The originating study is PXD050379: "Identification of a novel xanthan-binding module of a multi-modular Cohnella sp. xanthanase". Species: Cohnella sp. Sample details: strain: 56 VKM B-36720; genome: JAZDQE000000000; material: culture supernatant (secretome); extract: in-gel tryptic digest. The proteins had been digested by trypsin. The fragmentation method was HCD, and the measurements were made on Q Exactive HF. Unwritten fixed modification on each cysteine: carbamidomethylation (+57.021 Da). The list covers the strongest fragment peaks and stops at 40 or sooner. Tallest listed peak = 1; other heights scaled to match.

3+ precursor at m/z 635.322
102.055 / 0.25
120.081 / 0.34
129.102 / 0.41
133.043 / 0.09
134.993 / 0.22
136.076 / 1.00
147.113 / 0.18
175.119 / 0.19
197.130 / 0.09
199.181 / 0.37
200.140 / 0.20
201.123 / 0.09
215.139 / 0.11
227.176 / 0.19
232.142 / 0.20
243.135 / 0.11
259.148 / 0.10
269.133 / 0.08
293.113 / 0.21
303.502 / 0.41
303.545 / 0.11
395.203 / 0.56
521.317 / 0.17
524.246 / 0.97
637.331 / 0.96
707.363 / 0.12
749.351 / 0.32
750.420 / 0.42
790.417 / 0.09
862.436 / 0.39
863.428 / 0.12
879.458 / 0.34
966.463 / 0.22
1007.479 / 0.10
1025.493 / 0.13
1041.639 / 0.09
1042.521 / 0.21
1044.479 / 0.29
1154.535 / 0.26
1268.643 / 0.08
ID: FKSEQELYELLEYGR
Probability correct: 98%
PTMs: none | Molecular formula: C87H130N20O28 | Intensity explained: 71% | Bond coverage: 9 of 14 | Order not shown by the fragments: F1-E6
Marked peaks:
102.055 / 0.25 (imm. E)
120.081 / 0.34 (imm. F)
129.102 / 0.41 (?)
133.043 / 0.09 (?)
134.993 / 0.22 (?)
136.076 / 1.00 (imm. Y)
147.113 / 0.18 (?)
175.119 / 0.19 (y1)
197.130 / 0.09 (?)
199.181 / 0.37 (internal LL-CO)
200.140 / 0.20 (?)
201.123 / 0.09 (?)
215.139 / 0.11 (internal EL-CO)
227.176 / 0.19 (internal LL)
232.142 / 0.20 (y2)
243.135 / 0.11 (internal EL)
259.148 / 0.10 (b2-NH3)
269.133 / 0.08 (?)
293.113 / 0.21 (internal YE)
303.502 / 0.41 (?)
303.545 / 0.11 (?)
395.203 / 0.56 (y3)
521.317 / 0.17 (?)
524.246 / 0.97 (y4)
637.331 / 0.96 (y5)
707.363 / 0.12 (?)
749.351 / 0.32 (b6)
750.420 / 0.42 (y6)
790.417 / 0.09 (?)
862.436 / 0.39 (b7)
863.428 / 0.12 (?)
879.458 / 0.34 (y7)
966.463 / 0.22 (?)
1007.479 / 0.10 (b8-H2O)
1025.493 / 0.13 (b8)
1041.639 / 0.09 (?)
1042.521 / 0.21 (y8)
1044.479 / 0.29 (?)
1154.535 / 0.26 (b9)
1268.643 / 0.08 (?)